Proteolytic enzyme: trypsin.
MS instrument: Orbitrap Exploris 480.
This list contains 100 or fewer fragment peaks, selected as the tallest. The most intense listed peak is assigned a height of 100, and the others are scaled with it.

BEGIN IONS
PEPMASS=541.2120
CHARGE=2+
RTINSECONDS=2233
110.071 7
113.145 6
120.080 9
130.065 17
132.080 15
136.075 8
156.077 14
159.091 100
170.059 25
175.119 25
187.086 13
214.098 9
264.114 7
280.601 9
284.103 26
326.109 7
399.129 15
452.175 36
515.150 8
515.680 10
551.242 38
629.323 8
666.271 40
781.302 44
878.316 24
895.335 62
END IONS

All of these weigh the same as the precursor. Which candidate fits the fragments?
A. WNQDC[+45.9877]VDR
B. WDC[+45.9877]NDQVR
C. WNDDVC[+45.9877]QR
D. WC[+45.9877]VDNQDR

C
The matched b and y ions number 3 for A, 2 for B, 6 for C and 2 for D.

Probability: 99%
Labelled peaks:
- imm W, 159.091
- y1, 175.119
- b2-NH3, 284.103
- b3-NH3, 399.129
- y3, 452.175
- y4, 551.242
- y5, 666.271
- y6, 781.302
- y7-NH3, 878.316
- y7, 895.335